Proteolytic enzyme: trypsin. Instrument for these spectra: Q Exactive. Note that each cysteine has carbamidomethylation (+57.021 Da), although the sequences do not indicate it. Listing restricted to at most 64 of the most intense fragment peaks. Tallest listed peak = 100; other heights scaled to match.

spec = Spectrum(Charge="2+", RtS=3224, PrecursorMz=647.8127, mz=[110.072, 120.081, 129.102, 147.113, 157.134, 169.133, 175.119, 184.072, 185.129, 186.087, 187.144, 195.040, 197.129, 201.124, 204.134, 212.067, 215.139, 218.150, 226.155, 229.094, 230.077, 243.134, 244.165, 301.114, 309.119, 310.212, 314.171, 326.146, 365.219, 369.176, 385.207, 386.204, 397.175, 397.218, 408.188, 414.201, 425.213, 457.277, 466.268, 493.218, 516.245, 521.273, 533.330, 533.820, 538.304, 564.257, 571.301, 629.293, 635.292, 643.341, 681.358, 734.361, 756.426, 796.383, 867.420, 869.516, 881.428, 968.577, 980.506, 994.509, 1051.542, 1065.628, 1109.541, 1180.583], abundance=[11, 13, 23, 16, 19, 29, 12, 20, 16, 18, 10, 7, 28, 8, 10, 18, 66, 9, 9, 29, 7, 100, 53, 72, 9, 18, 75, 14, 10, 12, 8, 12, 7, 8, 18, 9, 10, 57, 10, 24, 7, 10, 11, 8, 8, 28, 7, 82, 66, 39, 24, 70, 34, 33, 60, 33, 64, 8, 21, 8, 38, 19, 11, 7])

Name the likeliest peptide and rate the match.
ANDLFVAAGCTR
Reliability: 99%
Alternative assignments: none close

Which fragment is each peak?
175.12 (y1), 493.22 (y4), 564.26 (y5), 635.29 (y6), 734.36 (y7), 881.43 (y8), 994.51 (y9), 1109.54 (y10), 186.09 (b2), 301.11 (b3), 414.20 (b4), 397.18 (b4-NH3), 386.20 (a4), 120.08 (imm F)
Probably co-isolated: NNPVLIGEPGVGK, charge 2, m/z 647.36; its peaks: 147.11 (y1), 204.13 (y2), 229.09 (b2), 326.15 (b3), 425.21 (b4), 457.28 (y5), 643.34 (y7), 756.43 (y8), 968.58 (y10), 1065.63 (y11)